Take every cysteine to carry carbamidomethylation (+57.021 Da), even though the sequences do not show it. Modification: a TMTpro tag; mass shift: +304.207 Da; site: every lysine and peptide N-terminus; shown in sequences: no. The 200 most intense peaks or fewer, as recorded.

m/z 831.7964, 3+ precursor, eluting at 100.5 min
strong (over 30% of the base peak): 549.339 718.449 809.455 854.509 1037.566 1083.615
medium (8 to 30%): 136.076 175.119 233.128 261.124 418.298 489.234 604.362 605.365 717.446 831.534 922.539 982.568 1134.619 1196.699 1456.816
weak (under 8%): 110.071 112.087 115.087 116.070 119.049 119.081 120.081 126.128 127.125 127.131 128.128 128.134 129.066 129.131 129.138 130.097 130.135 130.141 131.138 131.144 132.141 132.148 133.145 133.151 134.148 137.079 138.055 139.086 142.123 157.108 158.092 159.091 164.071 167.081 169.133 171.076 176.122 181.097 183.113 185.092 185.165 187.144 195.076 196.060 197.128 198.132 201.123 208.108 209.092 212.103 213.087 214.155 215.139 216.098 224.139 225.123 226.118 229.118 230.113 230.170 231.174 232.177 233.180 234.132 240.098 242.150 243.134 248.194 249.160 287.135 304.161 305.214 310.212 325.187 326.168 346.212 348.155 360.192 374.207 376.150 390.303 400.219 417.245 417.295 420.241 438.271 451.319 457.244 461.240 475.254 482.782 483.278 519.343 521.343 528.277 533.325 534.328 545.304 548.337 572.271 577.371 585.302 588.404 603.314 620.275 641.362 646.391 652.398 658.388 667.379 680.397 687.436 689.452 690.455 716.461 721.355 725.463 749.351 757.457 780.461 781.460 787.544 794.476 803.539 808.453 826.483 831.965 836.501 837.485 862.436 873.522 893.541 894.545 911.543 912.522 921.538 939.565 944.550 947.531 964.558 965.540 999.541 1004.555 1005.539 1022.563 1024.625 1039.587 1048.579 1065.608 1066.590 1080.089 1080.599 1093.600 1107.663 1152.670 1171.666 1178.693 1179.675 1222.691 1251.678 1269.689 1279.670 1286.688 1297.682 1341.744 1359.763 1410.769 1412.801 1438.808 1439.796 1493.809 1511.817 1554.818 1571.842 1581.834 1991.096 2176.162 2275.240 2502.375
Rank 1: LMPYLDPYITQPVIQIER (prob. 0.99)
Formula: C110[13C]7H186N24[15N]2O31S; Calculated mass: 2492.3674 Da; Matched intensity: 78%; Backbone bonds with an ion: 17 of 17; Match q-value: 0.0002; Taxon: Rattus norvegicus; Neutral mass: 2492.367 Da; Order not shown by the fragments: none
Ion assignments: y7 854.509, b6 1037.566, b2 549.339, y9 1083.615, b4 809.455, int. PY-CO 233.128, int. PY 261.124, b1 418.298, b5 922.539, y8 982.568, int. PYLD 489.234, y10 1196.699, y12 1456.816, immonium Y 136.076, b7 1134.619, y1 175.119, a4 781.460, y5 658.388, reporter ion 128.134, y4 545.304, b3 646.391, reporter ion 131.138, reporter ion 132.148, int. PYL 374.207, reporter ion 128.128, reporter ion 133.145, int. PV 197.128, reporter ion 127.125, b8 1297.682, reporter ion 130.135, reporter ion 131.144, reporter ion 126.128, reporter ion 127.131, int. DPY 376.150, y8-NH3 965.540, reporter ion 133.151, reporter ion 129.131, reporter ion 130.141, reporter ion 134.148, reporter ion 129.138, reporter ion 132.141, y11 1359.763, int. QPVI 438.271, y6 757.457, y7-NH3 837.485, int. PV-CO 169.133, int. DP-CO 185.092, int. TQ 230.113, a1 390.303, a5 894.545, a2 521.343, int. DP 213.087, cleaved tag 305.214, y3 417.245, y8-H2O 2+ 482.782, y2 304.161, int. IT 215.139, int. PYIT 475.254, y9-NH3 1066.590, int. PVI 310.212, a8 1269.689, int. IQ 242.150, y13 1571.842, int. LD 229.118, y10-NH3 1179.675, y4-NH3 528.277, int. QPV 325.187, int. PVIQIE 680.397, int. PYITQ 603.314, y8-H2O 964.558, int. PY-CO isotope 234.132, b8-H2O 1279.670, y3-NH3 400.219, y2-NH3 287.135, int. IT-CO 187.144, y1-NH3 158.092, y5-NH3 641.362, int. LDP 326.168, b10 1511.817, int. PYLDPY 749.351, y11-H2O 1341.744, int. TQ-H2O 212.103, int. IQ-CO 214.155, y9-H2O 1065.608, y7-H2O 836.501, y12-NH3 1439.796, int. QP 226.118, y10-H2O 1178.693, b9 1410.769, b10-H2O 1493.809, int. IE 243.134, int. LD-CO 201.123, immonium R-NH3 112.087, y12-H2O 1438.808, immonium Y isotope 137.079, int. IE-H2O 225.123, y1 isotope 176.122, y1-H2O 157.108, int. PV isotope 198.132, y13-NH3 1554.818

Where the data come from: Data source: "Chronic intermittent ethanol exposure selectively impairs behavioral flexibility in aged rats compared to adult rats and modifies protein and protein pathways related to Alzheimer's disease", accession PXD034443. The sample was obtained from Rattus norvegicus. Sample details: material: hippocampus; time: young adult (8 weeks old at start); tmt mix: ethanol gavage and water gavage rats; fraction: 13. Proteins were subjected to digestion with trypsin. Run on Q Exactive HF.